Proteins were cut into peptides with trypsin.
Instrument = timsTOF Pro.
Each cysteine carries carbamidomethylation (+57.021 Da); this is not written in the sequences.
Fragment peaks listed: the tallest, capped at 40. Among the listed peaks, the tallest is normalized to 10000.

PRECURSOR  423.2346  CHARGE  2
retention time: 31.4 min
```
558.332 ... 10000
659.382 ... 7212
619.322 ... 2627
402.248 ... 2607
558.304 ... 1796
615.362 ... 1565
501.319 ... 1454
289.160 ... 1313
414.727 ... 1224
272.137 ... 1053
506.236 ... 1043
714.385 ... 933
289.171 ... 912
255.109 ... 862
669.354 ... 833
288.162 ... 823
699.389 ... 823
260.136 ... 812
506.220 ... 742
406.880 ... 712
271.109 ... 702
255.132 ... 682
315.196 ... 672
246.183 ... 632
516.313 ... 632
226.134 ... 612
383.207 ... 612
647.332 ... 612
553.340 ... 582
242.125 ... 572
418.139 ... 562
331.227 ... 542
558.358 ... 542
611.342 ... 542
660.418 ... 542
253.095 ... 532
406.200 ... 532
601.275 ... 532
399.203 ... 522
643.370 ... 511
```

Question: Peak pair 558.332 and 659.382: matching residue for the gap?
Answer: Observed 101.050, residue mass 101.048, matched to threonine (T).

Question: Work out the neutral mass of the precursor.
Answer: 844.455 Da = 2 × (m/z − 1.00728).

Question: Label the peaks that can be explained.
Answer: 289.16 [y2]; 402.25 [y3]; 501.32 [y4]; 558.33 [y5]; 659.38 [y6]; 272.14 [y2-NH3]; 260.14 [a2]; 414.73 [p-NH3²⁺]

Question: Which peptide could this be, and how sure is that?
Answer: WTGVINR
Posterior probability: 99%
Other possibilities: nothing close

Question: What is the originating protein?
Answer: TonB-dependent receptor (CCNA_00028, A0A0H3C5S7), residues 449 to 455.

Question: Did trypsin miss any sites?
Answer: None.

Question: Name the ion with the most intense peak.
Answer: m/z 558.332 is due to y5, that is, the last 5 residues (GVINR), charge 1+.

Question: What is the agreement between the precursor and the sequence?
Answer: The error is -1.1 ppm relative to the theoretical m/z of 423.2350.